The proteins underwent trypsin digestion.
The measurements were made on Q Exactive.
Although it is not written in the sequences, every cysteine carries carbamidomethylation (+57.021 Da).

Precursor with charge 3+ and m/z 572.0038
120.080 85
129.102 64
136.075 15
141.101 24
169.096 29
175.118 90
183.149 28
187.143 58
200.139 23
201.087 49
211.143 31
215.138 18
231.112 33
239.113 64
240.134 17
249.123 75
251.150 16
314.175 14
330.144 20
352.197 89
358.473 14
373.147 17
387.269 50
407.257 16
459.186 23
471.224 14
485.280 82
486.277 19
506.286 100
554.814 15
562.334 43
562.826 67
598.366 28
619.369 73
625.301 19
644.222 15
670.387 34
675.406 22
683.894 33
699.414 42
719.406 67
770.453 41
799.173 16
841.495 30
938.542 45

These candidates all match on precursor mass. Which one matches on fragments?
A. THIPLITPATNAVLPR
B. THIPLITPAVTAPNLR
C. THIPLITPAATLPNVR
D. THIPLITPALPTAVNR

C fits best. Matched b and y ions per candidate: 8 for A, 8 for B, 11 for C and 8 for D.

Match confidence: very strong, 99%
Explained peaks: 175.12 [y1] | 239.11 [b2] | 240.13 [int(PAA)] | 352.20 [b3] | 485.28 [y4] | 562.33 [b5] | 598.37 [y5] | 675.41 [b6] | 699.41 [y6] | 770.45 [y7] | 841.50 [y8] | 938.54 [y9]